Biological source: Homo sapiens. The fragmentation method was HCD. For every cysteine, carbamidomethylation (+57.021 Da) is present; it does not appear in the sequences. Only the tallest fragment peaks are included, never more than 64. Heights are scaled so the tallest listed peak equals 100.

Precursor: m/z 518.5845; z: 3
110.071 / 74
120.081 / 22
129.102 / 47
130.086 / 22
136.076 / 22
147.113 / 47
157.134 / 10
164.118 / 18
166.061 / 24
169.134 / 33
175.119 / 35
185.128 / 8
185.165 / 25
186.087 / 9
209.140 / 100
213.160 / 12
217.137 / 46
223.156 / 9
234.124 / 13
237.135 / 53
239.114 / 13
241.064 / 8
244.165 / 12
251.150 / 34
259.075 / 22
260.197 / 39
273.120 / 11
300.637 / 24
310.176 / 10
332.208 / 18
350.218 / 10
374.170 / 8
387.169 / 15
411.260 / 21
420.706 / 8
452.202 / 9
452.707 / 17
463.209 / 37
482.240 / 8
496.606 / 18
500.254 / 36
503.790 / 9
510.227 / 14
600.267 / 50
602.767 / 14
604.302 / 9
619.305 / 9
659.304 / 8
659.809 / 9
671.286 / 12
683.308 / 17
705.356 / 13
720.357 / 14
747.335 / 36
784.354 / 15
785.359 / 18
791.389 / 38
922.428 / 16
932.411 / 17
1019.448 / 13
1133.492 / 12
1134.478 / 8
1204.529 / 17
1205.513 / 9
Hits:
1. HVIANSGQFHCQR	0.99
PTMs: only the fixed ones
Formula: C65H100N24O19S
Theoretical neutral mass: 1552.7317 Da
Precursor error: -0.0 ppm
Share of listed intensity explained: 47%
Bonds covered: 9 of 12
Protein: Nck-associated protein 1-like (NCKAP1L, P55160)
Location: 328-340
Precursor neutral mass: 1552.732 Da
Order taken from the database: H1-V2, G7-Q8, C11-Q12
Ion assignments: {"immonium H": 110.07, "immonium F": 120.08, "internal IA-28": 157.13, "y1": 175.12, "internal IA": 185.13, "internal VI-28": 185.17, "internal AN": 186.09, "a2": 209.14, "internal VI": 213.16, "b2": 237.14, "internal ANS": 273.12, "y4(2+)": 300.64, "b3-18": 332.21, "b3": 350.22, "y5(2+)": 374.17, "y3": 463.21, "y8(2+)": 510.23, "y4": 600.27, "y10(2+)": 602.77, "y11(2+)": 659.30, "y11(2+) isotope": 659.81, "y5": 747.34, "y7": 932.41, "y8": 1019.45, "y9": 1133.49, "y10": 1204.53}